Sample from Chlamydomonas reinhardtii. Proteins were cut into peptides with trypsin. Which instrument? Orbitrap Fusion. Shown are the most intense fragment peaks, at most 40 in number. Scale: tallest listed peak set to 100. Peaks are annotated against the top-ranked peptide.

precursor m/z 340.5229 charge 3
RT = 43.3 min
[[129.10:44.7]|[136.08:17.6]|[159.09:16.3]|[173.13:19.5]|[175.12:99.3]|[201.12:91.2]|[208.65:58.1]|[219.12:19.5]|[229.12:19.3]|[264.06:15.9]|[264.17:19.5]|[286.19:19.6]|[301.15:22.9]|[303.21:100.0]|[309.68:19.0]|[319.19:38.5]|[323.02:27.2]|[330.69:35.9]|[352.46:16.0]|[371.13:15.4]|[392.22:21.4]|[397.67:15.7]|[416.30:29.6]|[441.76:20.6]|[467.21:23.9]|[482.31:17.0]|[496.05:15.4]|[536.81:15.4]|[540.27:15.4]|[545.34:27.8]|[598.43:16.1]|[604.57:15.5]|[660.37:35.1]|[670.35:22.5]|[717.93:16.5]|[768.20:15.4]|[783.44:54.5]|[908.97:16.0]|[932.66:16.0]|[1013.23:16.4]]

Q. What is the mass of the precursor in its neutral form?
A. Take the m/z, subtract 1.00728, multiply what remains by 3, and you get 1018.547 Da.

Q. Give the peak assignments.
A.
- y1, 175.12
- y2, 303.21
- y3, 416.30
- y3 2+, 208.65
- y4, 545.34
- y5, 660.37
- y5 2+, 330.69
- y2-NH3, 286.19
- y4-H2O 2+, 264.17
- b5-CH4SO, 540.27
- a2, 219.12
- prec-CH4SO 3+, 319.19

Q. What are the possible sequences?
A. M(+15.99)VLDEIKR (0.99)

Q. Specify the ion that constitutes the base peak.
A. m/z 303.21 is labelled y2, which refers to the last 2 residues (KR), charge 1+.

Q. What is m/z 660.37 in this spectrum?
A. m/z 660.37 corresponds to y5, i.e. the last 5 residues (DEIKR), charge 1+.